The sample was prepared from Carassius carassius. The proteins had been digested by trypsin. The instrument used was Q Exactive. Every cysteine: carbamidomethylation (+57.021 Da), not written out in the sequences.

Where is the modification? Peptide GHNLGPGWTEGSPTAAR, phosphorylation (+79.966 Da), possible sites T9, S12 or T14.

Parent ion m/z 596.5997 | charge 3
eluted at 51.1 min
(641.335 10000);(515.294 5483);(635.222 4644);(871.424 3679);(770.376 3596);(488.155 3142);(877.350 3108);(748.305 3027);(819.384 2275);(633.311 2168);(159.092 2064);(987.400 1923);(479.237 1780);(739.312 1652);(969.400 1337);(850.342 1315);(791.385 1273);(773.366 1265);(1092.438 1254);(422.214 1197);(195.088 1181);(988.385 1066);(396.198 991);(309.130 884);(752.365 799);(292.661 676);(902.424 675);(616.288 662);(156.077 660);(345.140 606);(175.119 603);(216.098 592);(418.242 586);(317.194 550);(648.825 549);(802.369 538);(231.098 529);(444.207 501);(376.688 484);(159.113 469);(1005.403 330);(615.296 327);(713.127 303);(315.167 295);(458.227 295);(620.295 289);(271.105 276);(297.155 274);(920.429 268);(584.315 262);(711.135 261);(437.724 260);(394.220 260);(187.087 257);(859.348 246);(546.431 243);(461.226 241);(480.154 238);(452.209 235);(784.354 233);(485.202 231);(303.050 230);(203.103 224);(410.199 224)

Evidence: y4+ at 418.242 and y5+ at 515.294. Fits S12. Does not fit T14. y7+ at 739.312 and b9+ at 920.429: consistent with S12, not with T9. site: S12 | peptide: GHNLGPGWTEGS[Phospho]PTAAR.

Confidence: 99%
Marked peaks: immonium W at 159.092 | y1+ at 175.119 | b2+ at 195.088 | TE-CO internal at 203.103 | TE internal at 231.098 | y6-H3PO4++ at 292.661 | b3+ at 309.130 | y3+ at 317.194 | a4+ at 394.220 | b8++ at 410.199 | y4+ at 418.242 | b4+ at 422.214 | b9-NH3++ at 452.209 | b5-H2O+ at 461.226 | b5+ at 479.237 | y9++ at 485.202 | y5+ at 515.294 | y6-H3PO4+ at 584.315 | b7-H2O+ at 615.296 | b7-NH3+ at 616.288 | b7+ at 633.311 | y7-H3PO4+ at 641.335 | y7+ at 739.312 | y8-H3PO4+ at 770.376 | b8-NH3+ at 802.369 | b8+ at 819.384 | y8-H2O+ at 850.342 | y9-H3PO4+ at 871.424 | b9-H2O+ at 902.424 | b9+ at 920.429 | y9+ at 969.400